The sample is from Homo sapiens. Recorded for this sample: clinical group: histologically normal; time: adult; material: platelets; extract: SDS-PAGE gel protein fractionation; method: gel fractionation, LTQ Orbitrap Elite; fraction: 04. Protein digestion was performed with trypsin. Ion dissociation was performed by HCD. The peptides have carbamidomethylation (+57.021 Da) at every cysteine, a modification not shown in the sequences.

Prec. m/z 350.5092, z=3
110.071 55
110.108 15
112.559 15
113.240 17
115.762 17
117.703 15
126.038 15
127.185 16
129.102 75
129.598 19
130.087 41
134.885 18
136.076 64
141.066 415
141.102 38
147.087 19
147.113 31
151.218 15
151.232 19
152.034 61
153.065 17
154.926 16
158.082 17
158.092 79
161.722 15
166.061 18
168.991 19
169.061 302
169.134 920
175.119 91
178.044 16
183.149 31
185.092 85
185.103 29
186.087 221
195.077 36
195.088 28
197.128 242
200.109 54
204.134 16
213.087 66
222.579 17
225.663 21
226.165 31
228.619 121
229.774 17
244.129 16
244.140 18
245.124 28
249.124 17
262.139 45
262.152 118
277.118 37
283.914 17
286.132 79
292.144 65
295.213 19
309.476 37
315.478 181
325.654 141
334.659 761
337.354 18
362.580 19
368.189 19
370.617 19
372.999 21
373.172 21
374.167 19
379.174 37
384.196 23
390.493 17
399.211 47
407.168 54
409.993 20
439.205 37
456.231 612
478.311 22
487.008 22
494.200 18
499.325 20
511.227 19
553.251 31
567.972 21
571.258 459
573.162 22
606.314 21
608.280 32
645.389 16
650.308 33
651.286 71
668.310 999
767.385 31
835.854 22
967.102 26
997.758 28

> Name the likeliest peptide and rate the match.
ANPVPDGHSR
Certainty: 0.99

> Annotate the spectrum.
110.07 = Imm-H; 158.09 = a2; 169.06 = b2-NH3; 169.13 = internal-PV-CO; 175.12 = y1; 185.09 = internal-PD-CO; 186.09 = b2; 195.09 = internal-GH; 197.13 = internal-PV; 200.11 = y3++; 213.09 = internal-PD; 228.62 = y4++; 244.14 = y2-H2O; 245.12 = y2-NH3; 262.15 = y2; 286.13 = y5++; 325.65 = y6-H2O++; 334.66 = y6++; 384.20 = y7++; 399.21 = y3; 407.17 = internal-PDGH; 439.21 = y4-NH3; 456.23 = y4; 494.20 = internal-PDGHS; 553.25 = y5-H2O; 571.26 = y5; 651.29 = y6-NH3; 668.31 = y6; 767.39 = y7

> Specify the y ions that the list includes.
y1, y2, y3, y4, y5, y6 and y7.

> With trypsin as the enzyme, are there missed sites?
Zero missed sites.

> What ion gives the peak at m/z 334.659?
m/z 334.659 = y6++; the last 6 residues (PDGHSR), charge 2+.